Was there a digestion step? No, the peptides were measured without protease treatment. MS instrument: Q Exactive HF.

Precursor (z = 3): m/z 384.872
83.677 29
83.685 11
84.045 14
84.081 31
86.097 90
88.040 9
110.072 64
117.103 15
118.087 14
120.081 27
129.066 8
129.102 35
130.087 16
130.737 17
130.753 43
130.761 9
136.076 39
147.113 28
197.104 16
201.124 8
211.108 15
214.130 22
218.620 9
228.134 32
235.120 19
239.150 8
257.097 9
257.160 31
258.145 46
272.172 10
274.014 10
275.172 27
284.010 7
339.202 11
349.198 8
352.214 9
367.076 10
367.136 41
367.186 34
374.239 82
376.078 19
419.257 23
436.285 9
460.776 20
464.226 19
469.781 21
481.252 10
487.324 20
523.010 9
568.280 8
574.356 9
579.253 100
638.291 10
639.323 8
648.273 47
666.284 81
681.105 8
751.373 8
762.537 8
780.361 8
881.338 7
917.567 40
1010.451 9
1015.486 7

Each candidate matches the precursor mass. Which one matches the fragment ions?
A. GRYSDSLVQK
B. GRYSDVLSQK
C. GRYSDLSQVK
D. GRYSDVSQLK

The answer is A. Matched b and y ions by option: 9 for A, 6 for B, 6 for C and 5 for D.

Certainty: 0.99
Fragment matches:
- b(5), 579.253
- imm. L/I, 86.097
- y(3), 374.239
- b(6), 666.284
- b(6)-H2O, 648.273
- y(2)-NH3, 258.145
- imm. Y, 136.076
- y(1)-H2O, 129.102
- internal-VQ, 228.134
- y(2)-H2O, 257.160
- imm. K-NH3, 84.081
- y(1), 147.113
- y(2), 275.172
- b(2), 214.130
- y(4), 487.324
- b(4), 464.226
- b(2)-NH3, 197.104
- y(1)-NH3, 130.087
- imm. Q-NH3, 84.045
- a(6), 638.291
- y(5), 574.356
- imm. D, 88.040
- internal-SL, 201.124
- a(3), 349.198